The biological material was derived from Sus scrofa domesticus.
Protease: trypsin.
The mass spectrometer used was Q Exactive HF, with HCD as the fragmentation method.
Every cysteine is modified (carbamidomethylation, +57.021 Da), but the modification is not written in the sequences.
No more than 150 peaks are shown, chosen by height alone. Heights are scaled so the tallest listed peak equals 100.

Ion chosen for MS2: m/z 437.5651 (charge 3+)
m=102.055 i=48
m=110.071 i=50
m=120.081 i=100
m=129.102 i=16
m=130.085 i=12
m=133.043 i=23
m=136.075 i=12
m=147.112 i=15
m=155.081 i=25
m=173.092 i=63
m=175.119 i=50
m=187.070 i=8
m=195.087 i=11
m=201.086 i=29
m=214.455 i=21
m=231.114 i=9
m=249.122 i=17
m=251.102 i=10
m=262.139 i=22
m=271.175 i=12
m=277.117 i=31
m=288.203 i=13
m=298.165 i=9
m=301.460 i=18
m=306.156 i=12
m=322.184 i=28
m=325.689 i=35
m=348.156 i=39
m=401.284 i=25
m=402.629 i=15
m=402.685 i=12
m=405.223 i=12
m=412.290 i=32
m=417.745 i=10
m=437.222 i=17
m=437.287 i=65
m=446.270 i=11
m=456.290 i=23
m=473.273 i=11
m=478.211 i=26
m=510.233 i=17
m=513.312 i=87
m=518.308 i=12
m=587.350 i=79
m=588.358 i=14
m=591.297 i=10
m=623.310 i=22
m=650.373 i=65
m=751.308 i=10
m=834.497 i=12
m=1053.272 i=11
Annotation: 175.119 (y1) | 288.203 (y2) | 456.290 (y4) | 513.312 (y5) | 650.373 (y6) | 325.689 (y6^2) | 834.497 (y8) | 417.745 (y8^2) | 201.086 (b2) | 348.156 (b3) | 271.175 (y2-NH3) | 473.273 (y9-H2O^2) | 173.092 (a2) | 155.081 (int(GP)) | 195.087 (int(HG)) | 249.122 (int(EF-CO)) | 277.117 (int(EF)) | 322.184 (int(ALH)) | 405.223 (int(LHGP)) | 102.055 (Imm-E) | 110.071 (Imm-H) | 120.081 (Imm-F)
Call: AEFEALHGPALR, 99%
Modifications: none
Molecular formula: C59H91N17O17
Backbone bonds with an ion: 8 of 11
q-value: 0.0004
Neutral mass: 1309.673 Da